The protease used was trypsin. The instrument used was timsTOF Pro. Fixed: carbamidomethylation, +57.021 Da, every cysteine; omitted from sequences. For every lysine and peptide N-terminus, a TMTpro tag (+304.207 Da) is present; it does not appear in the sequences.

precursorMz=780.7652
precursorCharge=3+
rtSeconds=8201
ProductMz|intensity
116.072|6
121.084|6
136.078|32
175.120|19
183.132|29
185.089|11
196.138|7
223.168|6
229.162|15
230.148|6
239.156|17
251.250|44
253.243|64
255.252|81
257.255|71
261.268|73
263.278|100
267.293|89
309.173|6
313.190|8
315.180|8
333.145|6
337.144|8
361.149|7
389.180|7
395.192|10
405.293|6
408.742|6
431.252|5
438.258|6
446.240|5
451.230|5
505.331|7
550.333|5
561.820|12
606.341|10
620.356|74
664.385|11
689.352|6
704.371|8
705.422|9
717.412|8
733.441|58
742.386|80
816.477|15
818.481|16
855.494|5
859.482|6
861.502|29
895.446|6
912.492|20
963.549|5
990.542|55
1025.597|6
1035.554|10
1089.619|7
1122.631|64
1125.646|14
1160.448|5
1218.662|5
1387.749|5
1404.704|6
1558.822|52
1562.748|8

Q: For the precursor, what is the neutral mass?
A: It is 2339.274 Da, since (m/z − 1.00728) × 3 gives that value.

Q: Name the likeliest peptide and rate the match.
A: SLDLQEVEPLGLPQASPSR (prob. 99%)

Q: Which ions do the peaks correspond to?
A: y1 (175.120), y4 (446.240), b2 (505.331), y11++ (561.820), b3 (620.356), b4 (733.441), y7 (742.386), b5 (861.502), y9 (912.492), b6 (990.542), b7 (1089.619), y11 (1122.631), b8 (1218.662)

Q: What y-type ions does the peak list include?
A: y1, y4, y7, y9 and y11.

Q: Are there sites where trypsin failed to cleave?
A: Zero missed sites.

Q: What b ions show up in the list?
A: b2, b3, b4, b5, b6, b7 and b8.